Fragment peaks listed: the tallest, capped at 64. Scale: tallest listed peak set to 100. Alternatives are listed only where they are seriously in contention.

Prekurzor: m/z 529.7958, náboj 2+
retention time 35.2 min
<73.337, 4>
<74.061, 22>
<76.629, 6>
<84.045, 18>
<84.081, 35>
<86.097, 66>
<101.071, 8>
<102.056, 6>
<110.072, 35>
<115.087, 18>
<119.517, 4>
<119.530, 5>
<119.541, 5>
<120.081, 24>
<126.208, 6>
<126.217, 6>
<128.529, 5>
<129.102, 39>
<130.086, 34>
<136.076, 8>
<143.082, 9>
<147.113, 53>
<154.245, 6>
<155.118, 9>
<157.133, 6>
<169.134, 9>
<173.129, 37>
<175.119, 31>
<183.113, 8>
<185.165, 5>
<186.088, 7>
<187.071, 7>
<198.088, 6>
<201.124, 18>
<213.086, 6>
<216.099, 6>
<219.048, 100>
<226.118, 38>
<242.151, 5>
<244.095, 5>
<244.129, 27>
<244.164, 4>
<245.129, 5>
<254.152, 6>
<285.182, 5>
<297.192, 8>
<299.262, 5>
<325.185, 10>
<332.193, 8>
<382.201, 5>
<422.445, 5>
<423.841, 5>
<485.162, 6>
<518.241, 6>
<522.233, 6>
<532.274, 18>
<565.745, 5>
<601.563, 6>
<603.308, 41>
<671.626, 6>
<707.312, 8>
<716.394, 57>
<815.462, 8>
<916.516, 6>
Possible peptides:
  AATVLAAENAK: high
Matched intensity: 55%
Stretches of unproven order: A7-E8, N9-A10
Peak labels: T immonium at 74.061, E-H2O immonium at 84.045, K-NH3 immonium at 84.081, L/I immonium at 86.097, E immonium at 102.056, a2 at 115.087, y1-H2O at 129.102, y1-NH3 at 130.086, b2 at 143.082, y1 at 147.113, int. NA at 186.088, y2-NH3 at 201.124, int. EN-CO at 216.099, b3-H2O at 226.118, int. EN at 244.095, b3 at 244.129, b4-H2O at 325.185, y3 at 332.193, y5 at 532.274, y6 at 603.308, y7 at 716.394, y8 at 815.462, y9 at 916.516

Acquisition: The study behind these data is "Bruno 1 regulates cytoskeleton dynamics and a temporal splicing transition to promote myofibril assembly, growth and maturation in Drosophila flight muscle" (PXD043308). Sample organism: Drosophila melanogaster. The sample: material: flight muscle. Enzyme: trypsin. Peptides were fragmented with HCD and the spectra were recorded on Q Exactive HF.